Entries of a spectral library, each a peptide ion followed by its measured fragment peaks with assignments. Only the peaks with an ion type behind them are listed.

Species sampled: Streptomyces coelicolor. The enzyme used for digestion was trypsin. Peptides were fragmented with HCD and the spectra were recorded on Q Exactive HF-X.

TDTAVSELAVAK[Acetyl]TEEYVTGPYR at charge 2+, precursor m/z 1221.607
173.092  10 internal TA
175.119  16 y1+
217.082  18 b2+
270.108  6 internal DTA-H2O
272.160  11 internal K[Acetyl]T
288.119  8 internal DTA
300.118  20 b3-H2O+
316.151  7 internal VSE
318.129  19 b3+
330.165  12 internal SEL
371.155  42 b4-H2O+
383.191  6 internal K[Acetyl]TE-H2O
387.188  12 internal DTAV
389.166  44 b4+
401.202  14 internal K[Acetyl]TE
435.235  17 y3+
470.224  20 b5-H2O+
475.229  7 y4-NH3+
488.235  39 b5+
492.256  52 y4+
557.252  6 b6-H2O+
575.268  8 b6+
593.304  63 y5+
686.299  20 b7-H2O+
692.372  30 y6+
704.309  17 b7+
799.381  19 b8-H2O+
817.392  24 b8+
855.435  32 y7+
870.420  30 b9-H2O+
888.431  31 b9+
969.489  9 b10-H2O+
984.478  24 y8+
987.500  11 b10+
1113.522  27 y9+
1214.568  61 y10+
1384.675  55 y11+
1455.712  100 y12+
1554.780  47 y13+
1625.818  42 y14+
1738.903  15 y15+
1954.991  11 y17+
Posterior probability: 0.99

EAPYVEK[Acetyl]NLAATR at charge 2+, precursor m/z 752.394
126.091  27 Imm-K(ac)-NH3
136.076  15 Imm-Y
143.118  3 Imm-K(ac)
173.092  17 a2+
175.119  19 y1+
183.076  5 b2-H2O+
200.139  6 internal NL-CO
201.087  11 b2+
228.134  8 internal NL
229.118  4 internal VE
233.128  77 internal PY-CO
235.143  6 internal YV-CO
261.123  74 internal PY
263.138  4 internal YV
276.166  12 y2+
280.128  20 b3-H2O+
282.145  3 internal EK[Acetyl]-H2O
285.155  3 internal K[Acetyl]N
298.140  6 b3+
300.154  4 internal EK[Acetyl]
347.203  23 y3+
360.190  21 internal PYV
399.226  4 internal VEK[Acetyl]
418.240  28 y4+
433.207  4 a4+
461.205  3 b4+
489.233  12 internal PYVE
522.298  5 y9++
531.325  12 y5+
542.261  4 b5-H2O+
560.273  3 b5+
643.839  4 y11-NH3++
645.367  38 y6+
652.353  51 y11++
659.341  6 internal PYVEK[Acetyl]
773.381  4 internal PYVEK[Acetyl]N
815.473  50 y7+
926.510  7 y8-H2O+
927.495  5 y8-NH3+
944.516  100 y8+
1043.583  74 y9+
1206.646  26 y10+
1303.695  15 y11+
Posterior probability: 0.99

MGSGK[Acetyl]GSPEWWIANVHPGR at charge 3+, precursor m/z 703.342
104.053  23 Imm-M
110.071  30 Imm-H
126.091  51 Imm-K(ac)-NH3
159.091  100 Imm-W
175.119  20 y1+
186.087  7 internal AN
189.069  12 b2+
227.102  15 internal PE
228.134  11 internal GK[Acetyl]
233.629  6 y4++
315.167  9 internal SGK[Acetyl]
329.192  65 y3+
372.187  8 internal GSGK[Acetyl]
413.178  11 internal PEW
466.253  37 y4+
565.315  11 y5+
629.273  7 b7-H2O+
679.362  36 y6+
731.374  13 y12++
750.400  79 y7+
803.397  11 y14++
863.483  46 y8+
873.370  11 b9+
1041.450  8 b10-H2O+
1049.564  27 y9+
1059.455  12 b10+
1235.632  7 y10+
Posterior probability: 0.98